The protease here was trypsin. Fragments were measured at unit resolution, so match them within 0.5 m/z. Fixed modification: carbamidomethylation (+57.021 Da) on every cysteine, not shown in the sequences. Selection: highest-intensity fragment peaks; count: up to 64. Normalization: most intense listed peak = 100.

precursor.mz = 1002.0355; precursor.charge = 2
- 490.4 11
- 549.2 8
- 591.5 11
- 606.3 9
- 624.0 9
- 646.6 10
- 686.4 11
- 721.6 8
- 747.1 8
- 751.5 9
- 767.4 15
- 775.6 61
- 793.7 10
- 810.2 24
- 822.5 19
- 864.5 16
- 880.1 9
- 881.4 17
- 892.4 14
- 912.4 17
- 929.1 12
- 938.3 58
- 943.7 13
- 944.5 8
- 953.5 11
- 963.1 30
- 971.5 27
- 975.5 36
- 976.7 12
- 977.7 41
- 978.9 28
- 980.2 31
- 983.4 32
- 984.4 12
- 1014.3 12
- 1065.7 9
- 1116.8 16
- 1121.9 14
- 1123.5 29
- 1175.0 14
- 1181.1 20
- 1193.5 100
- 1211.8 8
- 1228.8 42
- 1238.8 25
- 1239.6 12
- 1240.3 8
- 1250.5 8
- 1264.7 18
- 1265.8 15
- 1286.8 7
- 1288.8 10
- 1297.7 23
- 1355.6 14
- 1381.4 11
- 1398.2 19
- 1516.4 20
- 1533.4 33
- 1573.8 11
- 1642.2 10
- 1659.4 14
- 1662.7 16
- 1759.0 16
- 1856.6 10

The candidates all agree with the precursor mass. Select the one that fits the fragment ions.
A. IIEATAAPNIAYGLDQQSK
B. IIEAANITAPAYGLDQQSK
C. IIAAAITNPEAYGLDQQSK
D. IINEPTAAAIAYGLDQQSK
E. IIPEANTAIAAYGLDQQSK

IINEPTAAAIAYGLDQQSK, choice D. The number of matched b and y ions is 9 for A, 7 for B, 7 for C, 14 for D and 10 for E.

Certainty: 99%
Ions assigned: 1193.5 [y11], 775.6 [y7], 938.3 [y8], 1228.8 [b12], 1533.4 [y15], 810.2 [b8], 1264.7 [y12], 881.4 [b9], 1662.7 [y16], 864.5 [b9-17], 1265.8 [y12 M+1], 767.4 [y15^2], 490.4 [y4], 549.2 [b5-18], 1211.8 [b12-17]